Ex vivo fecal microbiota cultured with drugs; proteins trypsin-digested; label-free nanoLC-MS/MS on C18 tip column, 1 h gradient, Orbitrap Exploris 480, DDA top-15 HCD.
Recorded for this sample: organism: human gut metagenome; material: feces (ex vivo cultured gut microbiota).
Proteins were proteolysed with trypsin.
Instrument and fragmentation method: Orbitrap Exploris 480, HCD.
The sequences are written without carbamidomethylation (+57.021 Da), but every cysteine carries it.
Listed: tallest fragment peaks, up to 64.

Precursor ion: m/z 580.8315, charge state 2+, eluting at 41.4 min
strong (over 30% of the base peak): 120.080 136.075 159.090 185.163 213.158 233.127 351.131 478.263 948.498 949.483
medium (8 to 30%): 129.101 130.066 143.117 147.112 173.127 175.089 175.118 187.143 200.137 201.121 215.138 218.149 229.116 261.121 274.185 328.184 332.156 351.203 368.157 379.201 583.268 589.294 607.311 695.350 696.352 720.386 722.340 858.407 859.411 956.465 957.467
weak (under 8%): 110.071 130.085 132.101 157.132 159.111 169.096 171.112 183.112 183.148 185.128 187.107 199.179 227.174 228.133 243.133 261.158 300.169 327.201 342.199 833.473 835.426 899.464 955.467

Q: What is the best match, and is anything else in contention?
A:
* VIDLLEPYAK	confident

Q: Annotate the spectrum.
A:
147.11	y1
218.15	y2
478.26	y4
720.39	y6
833.47	y7
948.50	y8
213.16	b2
328.18	b3
129.10	y1-H2O
130.09	y1-NH3
200.14	y2-H2O
201.12	y2-NH3
589.29	y5-H2O
185.16	a2
332.16	internal-PYA
342.20	internal-IDL
136.08	imm. Y

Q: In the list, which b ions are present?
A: b2 and b3.

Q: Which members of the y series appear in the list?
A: y1, y2, y4, y6, y7 and y8.

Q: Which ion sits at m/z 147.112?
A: It is y1 at m/z 147.112: the last residue (K), charge 1+.

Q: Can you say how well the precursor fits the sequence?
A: Calculated m/z: 580.8317; error: -0.4 ppm.